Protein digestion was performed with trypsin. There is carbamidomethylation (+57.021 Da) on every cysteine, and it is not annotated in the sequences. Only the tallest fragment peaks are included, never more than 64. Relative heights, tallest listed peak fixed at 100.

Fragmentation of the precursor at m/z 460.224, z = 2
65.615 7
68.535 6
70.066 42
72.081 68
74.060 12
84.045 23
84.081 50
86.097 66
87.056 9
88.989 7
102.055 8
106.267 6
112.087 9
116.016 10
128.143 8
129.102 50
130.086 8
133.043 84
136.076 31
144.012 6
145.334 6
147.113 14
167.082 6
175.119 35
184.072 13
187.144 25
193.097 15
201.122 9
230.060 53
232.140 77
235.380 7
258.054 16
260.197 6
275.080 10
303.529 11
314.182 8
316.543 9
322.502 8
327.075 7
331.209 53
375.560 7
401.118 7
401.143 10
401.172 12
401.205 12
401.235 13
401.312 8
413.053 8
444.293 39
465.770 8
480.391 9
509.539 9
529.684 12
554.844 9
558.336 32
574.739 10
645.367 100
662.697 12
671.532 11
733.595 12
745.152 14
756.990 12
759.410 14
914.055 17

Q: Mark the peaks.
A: y1+ +R 175.119, y2+ +G 232.140, y3+ +V 331.209, y4+ +L 444.293, y5+ +N 558.336, y6+ +S 645.367, y7+ +N 759.410, b2+ +CN 275.080, y3-NH3+ 314.182, b2-NH3+ 258.054, a1+ 133.043, Imm-V 72.081, Imm-L/I 86.097, Imm-N 87.056, Imm-R-NH3 112.087

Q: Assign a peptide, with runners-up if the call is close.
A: CNSNLVGR
Probability correct: 99%

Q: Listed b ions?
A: b2.